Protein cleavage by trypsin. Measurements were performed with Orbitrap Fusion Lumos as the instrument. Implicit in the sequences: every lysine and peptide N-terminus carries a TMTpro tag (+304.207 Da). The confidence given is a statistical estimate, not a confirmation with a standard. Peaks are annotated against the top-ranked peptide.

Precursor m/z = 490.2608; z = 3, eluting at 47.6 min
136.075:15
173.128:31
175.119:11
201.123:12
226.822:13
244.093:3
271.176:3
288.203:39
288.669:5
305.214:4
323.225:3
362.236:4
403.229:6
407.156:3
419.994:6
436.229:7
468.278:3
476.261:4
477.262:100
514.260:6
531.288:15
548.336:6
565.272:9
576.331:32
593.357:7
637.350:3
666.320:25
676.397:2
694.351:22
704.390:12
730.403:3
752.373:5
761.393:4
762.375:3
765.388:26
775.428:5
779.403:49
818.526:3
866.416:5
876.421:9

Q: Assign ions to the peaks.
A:
mz,ion
136.075,imm Y
175.119,y1
244.093,int. QD
271.176,y2-NH3
288.203,y2
305.214,whole tag
362.236,b1
403.229,y3
407.156,int. YQD
477.262,b2
514.260,y4-NH3
531.288,y4
548.336,a3
576.331,b3
676.397,a4
694.351,y5
704.390,b4
765.388,y6
775.428,b5
876.421,y7-NH3

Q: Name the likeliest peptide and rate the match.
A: GDVQAYQDIR
Confidence in the match: confident, 99%

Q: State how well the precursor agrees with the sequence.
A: The calculated m/z comes out at 490.2620, for an error of -2.5 ppm.